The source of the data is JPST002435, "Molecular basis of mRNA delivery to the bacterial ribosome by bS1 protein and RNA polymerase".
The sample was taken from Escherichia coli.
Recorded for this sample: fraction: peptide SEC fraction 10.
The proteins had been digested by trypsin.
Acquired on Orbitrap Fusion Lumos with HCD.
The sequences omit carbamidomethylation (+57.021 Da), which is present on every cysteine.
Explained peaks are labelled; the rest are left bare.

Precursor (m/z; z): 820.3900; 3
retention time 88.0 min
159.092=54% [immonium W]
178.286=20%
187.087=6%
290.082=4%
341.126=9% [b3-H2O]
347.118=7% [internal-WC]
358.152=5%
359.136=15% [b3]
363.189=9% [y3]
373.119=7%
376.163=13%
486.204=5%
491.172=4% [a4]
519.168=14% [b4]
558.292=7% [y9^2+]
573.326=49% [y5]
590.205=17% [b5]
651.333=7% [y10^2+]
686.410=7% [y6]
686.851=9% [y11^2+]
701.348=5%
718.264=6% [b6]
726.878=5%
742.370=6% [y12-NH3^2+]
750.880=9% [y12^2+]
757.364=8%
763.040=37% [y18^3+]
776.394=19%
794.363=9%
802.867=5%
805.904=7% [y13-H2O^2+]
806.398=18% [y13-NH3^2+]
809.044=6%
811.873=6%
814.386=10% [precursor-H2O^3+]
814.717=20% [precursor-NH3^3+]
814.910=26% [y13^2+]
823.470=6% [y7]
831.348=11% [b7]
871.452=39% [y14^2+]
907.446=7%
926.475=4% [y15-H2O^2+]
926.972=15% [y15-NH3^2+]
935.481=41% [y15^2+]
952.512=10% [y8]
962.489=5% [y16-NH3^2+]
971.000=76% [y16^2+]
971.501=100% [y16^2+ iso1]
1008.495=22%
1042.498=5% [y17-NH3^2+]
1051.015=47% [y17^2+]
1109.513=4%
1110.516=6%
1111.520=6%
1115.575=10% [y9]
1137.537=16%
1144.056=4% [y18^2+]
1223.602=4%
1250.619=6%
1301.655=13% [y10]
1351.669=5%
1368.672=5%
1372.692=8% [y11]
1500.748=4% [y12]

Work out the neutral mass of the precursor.
2458.148 Da, obtained as 3 × (m/z − 1.00728).

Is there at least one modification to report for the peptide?
No modification to report.

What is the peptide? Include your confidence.
GDWCAQLQQAWYEHIPLSEK
Certainty: 99%